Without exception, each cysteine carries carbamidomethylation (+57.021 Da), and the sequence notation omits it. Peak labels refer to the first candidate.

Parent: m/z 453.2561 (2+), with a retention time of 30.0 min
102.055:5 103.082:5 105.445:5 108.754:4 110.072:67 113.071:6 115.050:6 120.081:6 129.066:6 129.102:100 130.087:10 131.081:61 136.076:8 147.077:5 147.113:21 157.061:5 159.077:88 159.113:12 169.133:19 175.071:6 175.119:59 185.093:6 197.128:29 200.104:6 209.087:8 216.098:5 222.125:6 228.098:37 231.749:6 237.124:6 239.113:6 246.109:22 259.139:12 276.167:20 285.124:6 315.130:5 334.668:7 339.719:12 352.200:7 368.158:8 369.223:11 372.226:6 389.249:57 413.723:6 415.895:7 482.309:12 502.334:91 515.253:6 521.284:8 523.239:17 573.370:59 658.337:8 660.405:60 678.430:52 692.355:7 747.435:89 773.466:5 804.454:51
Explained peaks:
175.12 → y1 +R
276.17 → y2 +T
389.25 → y3 +L
502.33 → y4 +L
573.37 → y5 +A
660.41 → y6 +S
747.44 → y7 +S
804.45 → y8 +G
159.08 → b2 +TG
246.11 → b3 +S
259.14 → y2-NH3
372.23 → y3-NH3
228.10 → b3-H2O
315.13 → b4-H2O
131.08 → a2
147.08 → internal-SS-CO
157.06 → internal-SS-H2O
175.07 → internal-SS
Proposed peptide: TGSSALLTR
Match probability: 0.99
PTMs: none; Chemical formula: C37H68N12O14; Error: -0.2 ppm; Share of listed intensity explained: 58%; Backbone bonds with an ion: 8 of 8; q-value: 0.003; Taxon: Homo sapiens

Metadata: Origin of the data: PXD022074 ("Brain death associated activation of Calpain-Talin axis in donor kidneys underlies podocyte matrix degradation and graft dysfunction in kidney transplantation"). Material from Homo sapiens was analysed. Recorded for this sample: run type: fraction series; material: kidney cortex biopsy, pooled; fraction: gel slice 09. For digestion, trypsin was used. Note that the instrument was Q Exactive HF.